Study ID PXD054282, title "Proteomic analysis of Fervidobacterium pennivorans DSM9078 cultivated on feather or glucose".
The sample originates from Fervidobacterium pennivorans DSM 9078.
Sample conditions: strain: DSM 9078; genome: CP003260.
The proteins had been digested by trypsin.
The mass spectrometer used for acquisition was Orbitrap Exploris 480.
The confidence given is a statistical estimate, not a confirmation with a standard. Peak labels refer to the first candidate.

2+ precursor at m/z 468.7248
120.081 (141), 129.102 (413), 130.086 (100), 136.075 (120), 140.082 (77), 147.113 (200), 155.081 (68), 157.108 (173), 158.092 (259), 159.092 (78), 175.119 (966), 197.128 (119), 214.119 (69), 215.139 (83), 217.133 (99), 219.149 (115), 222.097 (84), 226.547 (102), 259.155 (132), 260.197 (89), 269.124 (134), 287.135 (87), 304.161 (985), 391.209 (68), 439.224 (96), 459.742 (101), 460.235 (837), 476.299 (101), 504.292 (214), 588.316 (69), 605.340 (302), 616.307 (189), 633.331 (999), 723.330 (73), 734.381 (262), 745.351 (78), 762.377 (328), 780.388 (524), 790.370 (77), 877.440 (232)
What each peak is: 147.113 (y1 +K), 723.330 (y7), 214.119 (b2 +VN), 129.102 (y1-H2O), 130.086 (y1-NH3), 120.081 (Imm-F)
Best candidate: VNFGDEAGK, probability 90%
Chemical formula: C40H61N11O15 | Precursor error: +0.2 ppm | Matched intensity: 11% | Cleavages seen: 2 of 8 | Source protein: Carbohydrate ABC transporter substrate-binding protein, CUT1 family (Ferpe_1778, H9UE88) | Protein positions: 215-223 | Observed mass: 935.435 Da | Order not fixed by the main ion series: V1-N2, F3-G8